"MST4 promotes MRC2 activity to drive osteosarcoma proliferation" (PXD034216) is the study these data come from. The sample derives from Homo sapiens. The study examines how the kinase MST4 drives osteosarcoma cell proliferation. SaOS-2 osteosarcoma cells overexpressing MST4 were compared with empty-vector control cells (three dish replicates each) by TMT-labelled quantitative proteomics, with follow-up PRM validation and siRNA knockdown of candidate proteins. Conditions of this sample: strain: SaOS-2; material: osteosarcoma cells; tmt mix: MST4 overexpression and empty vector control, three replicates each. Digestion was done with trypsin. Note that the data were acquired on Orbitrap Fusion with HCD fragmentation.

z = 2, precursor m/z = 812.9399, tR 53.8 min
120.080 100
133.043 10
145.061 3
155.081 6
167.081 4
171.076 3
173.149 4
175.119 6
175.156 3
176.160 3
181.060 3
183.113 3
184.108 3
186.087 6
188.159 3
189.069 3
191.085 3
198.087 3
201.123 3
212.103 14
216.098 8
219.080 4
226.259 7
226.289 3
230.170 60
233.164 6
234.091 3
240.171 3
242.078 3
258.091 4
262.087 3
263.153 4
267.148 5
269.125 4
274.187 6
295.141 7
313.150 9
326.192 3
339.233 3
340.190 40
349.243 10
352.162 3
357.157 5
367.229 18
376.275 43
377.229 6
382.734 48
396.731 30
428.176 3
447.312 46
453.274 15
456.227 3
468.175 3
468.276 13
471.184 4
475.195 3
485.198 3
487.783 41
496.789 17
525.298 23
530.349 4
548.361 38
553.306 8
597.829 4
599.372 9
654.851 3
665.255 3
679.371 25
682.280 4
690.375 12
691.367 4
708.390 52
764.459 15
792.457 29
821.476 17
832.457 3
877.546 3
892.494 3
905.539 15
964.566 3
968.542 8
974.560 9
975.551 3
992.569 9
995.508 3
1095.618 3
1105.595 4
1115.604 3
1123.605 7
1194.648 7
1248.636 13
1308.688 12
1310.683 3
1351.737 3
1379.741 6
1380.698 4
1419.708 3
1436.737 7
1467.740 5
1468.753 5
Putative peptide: [TMT6plex]-FPC[Carbamidomethyl]VVYINEVR - 0.90
Modifications: a TMT 6/10/11-plex tag on the N-terminus and carbamidomethylation on C3
Elemental formula: C72[13C]4H118N17[15N]O19S
Monoisotopic mass: 1623.8646 Da
Precursor error: +0.4 ppm
Matched intensity: 20%
Bonds covered: 5 of 10
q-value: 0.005
Protein's organism: Homo sapiens
Neutral mass: 1623.865 Da
Order taken from the database: P2-V4, Y6-E9
Ion assignments: [(120.080, "F immonium"), (133.043, "C(cam) immonium"), (175.119, "y(1)+"), (230.170, "intact tag"), (274.187, "y(2)+"), (349.243, "a(1)+"), (832.457, "b(5)+"), (892.494, "y(7)+"), (1248.636, "y(10)+")]